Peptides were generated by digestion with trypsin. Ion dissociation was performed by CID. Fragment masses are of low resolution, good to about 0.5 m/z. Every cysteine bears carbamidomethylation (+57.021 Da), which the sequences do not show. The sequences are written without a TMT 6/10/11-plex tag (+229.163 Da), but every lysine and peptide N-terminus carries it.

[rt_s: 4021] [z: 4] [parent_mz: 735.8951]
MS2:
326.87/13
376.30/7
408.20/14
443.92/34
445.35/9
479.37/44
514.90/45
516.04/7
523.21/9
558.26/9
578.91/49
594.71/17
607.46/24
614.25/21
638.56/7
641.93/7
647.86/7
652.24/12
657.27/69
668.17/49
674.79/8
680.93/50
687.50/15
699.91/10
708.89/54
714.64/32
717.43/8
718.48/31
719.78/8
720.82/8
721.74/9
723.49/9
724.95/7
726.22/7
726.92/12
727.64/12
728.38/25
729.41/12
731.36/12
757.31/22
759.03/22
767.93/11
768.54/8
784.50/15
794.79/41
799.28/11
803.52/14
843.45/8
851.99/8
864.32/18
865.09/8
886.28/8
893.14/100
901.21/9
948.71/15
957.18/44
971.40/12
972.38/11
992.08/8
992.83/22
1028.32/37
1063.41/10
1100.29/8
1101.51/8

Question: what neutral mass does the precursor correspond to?
2939.551 Da [(m/z − 1.00728) × 4].

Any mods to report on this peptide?
None to report.

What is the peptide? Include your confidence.
TALHYAAAQGCLQAVQLLCEHK
Confidence in the match: near certain

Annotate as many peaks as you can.
y13²⁺ or b15²⁺ at 893.14 | b9²⁺ or y7²⁺ at 578.91 | b7²⁺ at 479.37 | y6 or b8 at 1028.32 | b6²⁺ at 443.92 | y12²⁺ at 864.32 | y11²⁺ at 784.50 | b11²⁺ at 687.50 | b5²⁺ at 408.20 | b4 at 652.24 | p-H2O⁴⁺ at 731.36 | y10²⁺ at 727.64 | y17²⁺ at 1063.41 | y11³⁺ at 523.21 | b6 at 886.28 | y15²⁺ at 992.08 | b14²⁺ at 843.45 | y3 at 641.93

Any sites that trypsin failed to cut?
No.

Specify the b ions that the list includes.
b4, b5, b6, b7, b11 and b14.

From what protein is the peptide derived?
Ankycorbin (Rai14, Q9EP71), residues 121 to 142.

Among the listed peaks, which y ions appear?
y3, y10, y11, y12, y15 and y17.